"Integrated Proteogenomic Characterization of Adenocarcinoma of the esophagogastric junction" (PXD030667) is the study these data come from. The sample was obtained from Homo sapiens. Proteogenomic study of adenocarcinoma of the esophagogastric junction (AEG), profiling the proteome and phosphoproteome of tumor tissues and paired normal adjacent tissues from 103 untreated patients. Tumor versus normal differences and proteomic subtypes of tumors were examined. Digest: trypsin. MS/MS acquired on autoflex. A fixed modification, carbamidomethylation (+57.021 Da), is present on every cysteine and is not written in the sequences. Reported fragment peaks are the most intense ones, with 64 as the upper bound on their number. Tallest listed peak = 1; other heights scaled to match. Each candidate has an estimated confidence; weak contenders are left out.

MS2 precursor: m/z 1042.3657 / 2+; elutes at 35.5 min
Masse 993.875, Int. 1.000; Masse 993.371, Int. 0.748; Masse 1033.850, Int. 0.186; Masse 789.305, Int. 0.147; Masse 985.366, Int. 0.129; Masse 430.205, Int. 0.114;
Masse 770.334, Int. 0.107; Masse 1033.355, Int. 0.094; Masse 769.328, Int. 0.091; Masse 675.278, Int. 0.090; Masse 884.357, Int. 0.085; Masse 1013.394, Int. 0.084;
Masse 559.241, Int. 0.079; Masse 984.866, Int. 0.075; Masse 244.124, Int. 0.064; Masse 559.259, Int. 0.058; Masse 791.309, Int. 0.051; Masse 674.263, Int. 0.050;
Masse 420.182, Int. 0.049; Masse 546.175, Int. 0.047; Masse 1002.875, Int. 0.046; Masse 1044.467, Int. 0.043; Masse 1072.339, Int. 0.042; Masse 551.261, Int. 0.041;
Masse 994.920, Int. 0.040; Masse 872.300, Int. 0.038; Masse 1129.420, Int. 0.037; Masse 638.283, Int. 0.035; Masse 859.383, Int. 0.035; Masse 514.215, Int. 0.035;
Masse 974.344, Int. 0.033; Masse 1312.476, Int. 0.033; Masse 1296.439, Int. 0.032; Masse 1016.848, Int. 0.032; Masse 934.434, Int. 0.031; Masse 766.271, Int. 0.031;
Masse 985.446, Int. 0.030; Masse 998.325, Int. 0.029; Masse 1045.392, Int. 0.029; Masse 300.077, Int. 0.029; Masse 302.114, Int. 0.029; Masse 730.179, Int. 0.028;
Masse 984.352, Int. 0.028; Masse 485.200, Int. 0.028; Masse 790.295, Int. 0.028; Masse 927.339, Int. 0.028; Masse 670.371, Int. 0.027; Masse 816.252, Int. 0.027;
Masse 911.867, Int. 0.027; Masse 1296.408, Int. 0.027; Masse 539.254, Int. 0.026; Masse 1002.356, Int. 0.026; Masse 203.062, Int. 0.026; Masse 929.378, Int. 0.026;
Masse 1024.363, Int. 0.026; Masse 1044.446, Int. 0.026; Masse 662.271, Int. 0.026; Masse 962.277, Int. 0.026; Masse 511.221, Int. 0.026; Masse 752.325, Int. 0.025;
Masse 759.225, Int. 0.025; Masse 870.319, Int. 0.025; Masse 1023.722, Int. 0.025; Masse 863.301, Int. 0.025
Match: KDWEDDS[Phospho]DEDMSNFDR - very strong, 99%
PTMs: phosphorylation on S7 | Chemical formula: C81H115N22O39PS | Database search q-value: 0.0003 | Source protein: Prostaglandin E synthase 3 (PTGES3, Q15185) | Specificity: one end was not made by the enzyme
Annotation: 993.875 p-H3PO4^2+ isotope | 993.371 p-H3PO4^2+ | 1033.850 p-NH3^2+ | 789.305 b(6) | 430.205 b(3) | 1033.355 p-H2O^2+ | 769.328 y(6) | 884.357 y(7) | 1013.394 y(8) | 559.259 b(4) | 420.182 y(3)-NH3 | 551.261 y(4) | 638.283 y(5) | 1312.476 y(11)-H3PO4